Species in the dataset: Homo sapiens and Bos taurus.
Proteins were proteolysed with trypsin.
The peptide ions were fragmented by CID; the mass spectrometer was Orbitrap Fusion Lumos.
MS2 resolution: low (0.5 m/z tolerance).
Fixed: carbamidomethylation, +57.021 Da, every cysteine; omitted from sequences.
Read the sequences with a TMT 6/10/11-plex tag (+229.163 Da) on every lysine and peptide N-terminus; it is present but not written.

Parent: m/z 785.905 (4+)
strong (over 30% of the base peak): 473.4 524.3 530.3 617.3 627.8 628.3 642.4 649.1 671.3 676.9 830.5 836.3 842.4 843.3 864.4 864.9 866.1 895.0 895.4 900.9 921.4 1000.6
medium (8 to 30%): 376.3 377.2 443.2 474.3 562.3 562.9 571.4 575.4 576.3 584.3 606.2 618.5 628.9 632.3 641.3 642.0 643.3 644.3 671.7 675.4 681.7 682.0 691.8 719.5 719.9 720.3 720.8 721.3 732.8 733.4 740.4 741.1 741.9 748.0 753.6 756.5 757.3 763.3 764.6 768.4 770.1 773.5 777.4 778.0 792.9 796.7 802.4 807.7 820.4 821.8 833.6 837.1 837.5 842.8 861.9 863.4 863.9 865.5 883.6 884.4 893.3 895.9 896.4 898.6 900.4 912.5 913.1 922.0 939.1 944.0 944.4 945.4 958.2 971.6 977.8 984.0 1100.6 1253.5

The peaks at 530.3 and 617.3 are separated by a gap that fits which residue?
Peak-to-peak difference 87.0; matches serine (S), residue mass 87.0.

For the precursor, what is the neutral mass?
3139.591 Da, from (m/z − 1.00728) × 4.

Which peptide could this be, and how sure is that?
{"LPSNVDQSALSCSLSADGMLTFSGPK": "99%"}

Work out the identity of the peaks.
376.3 [y1], 473.4 [y2], 474.3 [y2 M+1], 530.3 [y3], 617.3 [y4], 618.5 [y4 M+1], 676.9 [y11^2], 740.4 [b5], 820.4 [y14^2], 895.0 [b15^2], 900.9 [y15^2], 921.4 [b16-H2O^2], 944.0 [y16^2], 1000.6 [y17^2]

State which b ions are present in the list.
b5 and b15.

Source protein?
Alpha-crystallin A chain (CRYAA, P02470, Bos taurus), residues 120 to 145.

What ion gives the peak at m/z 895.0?
m/z 895.0 = b15^2; the first 15 residues (LPSNVDQSALSCSLS), charge 2+.